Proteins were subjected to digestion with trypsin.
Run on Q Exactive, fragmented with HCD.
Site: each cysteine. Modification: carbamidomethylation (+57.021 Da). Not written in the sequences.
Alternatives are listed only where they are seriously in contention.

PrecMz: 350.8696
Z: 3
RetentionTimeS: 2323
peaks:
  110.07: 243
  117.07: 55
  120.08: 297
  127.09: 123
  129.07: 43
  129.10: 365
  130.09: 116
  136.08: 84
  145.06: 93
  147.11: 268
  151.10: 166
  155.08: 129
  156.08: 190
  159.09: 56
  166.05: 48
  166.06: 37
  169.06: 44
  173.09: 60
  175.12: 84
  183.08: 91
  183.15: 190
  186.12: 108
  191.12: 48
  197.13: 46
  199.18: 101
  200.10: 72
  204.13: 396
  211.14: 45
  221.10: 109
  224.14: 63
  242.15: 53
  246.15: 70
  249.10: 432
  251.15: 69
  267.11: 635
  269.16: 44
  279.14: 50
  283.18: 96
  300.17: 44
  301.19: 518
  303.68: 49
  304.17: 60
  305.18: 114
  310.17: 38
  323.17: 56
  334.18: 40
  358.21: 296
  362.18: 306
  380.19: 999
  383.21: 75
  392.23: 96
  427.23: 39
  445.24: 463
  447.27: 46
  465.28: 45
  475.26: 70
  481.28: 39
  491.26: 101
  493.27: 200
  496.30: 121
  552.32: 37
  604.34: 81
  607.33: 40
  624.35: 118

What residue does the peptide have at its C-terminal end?
K (lysine).

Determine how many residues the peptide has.
Residues: 10.

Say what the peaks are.
y1 +K 147.11
y2 +G 204.13
y3 +P 301.19
y3++ 151.10
y4 +G 358.21
y5 +S 445.24
b2 +EH 267.11
b3 +L 380.19
b4 +L 493.27
y1-H2O 129.10
y1-NH3 130.09
y2-H2O 186.12
y3-H2O 283.18
y5-H2O 427.23
b2-H2O 249.10
b3-H2O 362.18
b4-H2O 475.26
a4 465.28
int SG-CO 117.07
int GP-CO 127.09
int SG 145.06
int GP 155.08
int HL 251.15
imm. H 110.07

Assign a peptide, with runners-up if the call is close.
EHLLISGPGK (99%)

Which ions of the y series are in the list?
y1, y2, y3, y4 and y5.

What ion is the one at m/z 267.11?
The peak at m/z 267.11 is b2: the first 2 residues (EH), charge 1+.